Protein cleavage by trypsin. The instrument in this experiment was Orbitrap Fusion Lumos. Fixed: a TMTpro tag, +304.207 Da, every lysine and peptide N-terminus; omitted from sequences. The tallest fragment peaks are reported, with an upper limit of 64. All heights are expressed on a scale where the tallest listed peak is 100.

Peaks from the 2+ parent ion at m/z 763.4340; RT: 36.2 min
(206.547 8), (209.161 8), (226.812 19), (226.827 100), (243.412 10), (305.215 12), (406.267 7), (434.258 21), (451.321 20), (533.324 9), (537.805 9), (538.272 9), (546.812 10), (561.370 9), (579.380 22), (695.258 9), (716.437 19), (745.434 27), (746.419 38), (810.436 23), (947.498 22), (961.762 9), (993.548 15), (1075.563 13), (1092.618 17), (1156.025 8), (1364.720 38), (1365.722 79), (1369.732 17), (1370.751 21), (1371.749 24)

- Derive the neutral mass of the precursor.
  Computed: 1524.853 Da. Method: (m/z − 1.00728) × 2.

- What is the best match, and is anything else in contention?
  EVGGYHQK [high]

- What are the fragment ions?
  451.321 is y(1)+ | 579.380 is y(2)+ | 716.437 is y(3)+ | 993.548 is y(6)+ | 1092.618 is y(7)+ | 546.812 is y(7)++ | 434.258 is b(1)+ | 533.324 is b(2)+ | 810.436 is b(5)+ | 947.498 is b(6)+ | 1075.563 is b(7)+ | 538.272 is b(7)++ | 561.370 is y(2)-H2O+ | 406.267 is a(1)+ | 305.215 is whole tag

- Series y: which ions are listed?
  y1, y2, y3, y6 and y7.

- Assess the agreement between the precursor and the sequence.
  theoretical_mz=763.4346; error=-0.7 ppm.

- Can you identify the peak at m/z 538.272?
  That peak, m/z 538.272, is b(7)++: the first 7 residues (EVGGYHQ), charge 2+.